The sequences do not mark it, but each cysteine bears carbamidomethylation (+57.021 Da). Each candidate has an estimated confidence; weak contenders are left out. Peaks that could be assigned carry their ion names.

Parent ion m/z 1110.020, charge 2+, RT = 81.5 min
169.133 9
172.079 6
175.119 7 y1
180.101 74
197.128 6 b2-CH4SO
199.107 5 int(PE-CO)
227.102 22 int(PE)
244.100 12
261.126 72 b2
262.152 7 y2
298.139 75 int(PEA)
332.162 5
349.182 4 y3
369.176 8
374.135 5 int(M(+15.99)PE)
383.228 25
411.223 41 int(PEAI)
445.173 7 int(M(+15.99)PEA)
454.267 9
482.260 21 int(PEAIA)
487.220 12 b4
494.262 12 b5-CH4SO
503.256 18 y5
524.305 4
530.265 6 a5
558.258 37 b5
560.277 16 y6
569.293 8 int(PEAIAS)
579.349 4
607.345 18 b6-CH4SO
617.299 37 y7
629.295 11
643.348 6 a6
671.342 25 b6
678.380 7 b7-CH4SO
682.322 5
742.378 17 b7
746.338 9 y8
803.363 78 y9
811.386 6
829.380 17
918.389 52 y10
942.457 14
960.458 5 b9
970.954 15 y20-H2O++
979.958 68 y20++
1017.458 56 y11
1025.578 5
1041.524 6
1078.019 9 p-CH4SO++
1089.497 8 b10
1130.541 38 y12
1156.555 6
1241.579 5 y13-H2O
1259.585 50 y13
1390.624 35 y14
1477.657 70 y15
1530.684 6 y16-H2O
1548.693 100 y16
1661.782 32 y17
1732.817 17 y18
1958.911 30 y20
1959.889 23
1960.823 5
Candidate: LM(+15.99)PEAIASMEIVDGEGGPGSSR (confidence 0.99)
Molecular formula: C91H151N25O35S2; Bond coverage: 18 of 21; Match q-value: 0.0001; Neutral mass: 2218.025 Da

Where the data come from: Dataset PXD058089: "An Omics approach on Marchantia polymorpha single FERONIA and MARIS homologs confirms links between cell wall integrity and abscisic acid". The sample was prepared from Marchantia polymorpha. The sample: run type: fraction series; material: thallus with rhizoids; pooled conditions: Tak-1, Tak-2, Mpfer-1, Mpmri-1; extract: strong cation exchange fractionation; fraction: SCX fraction 5. Digested with trypsin. Setup: Q Exactive Plus, HCD.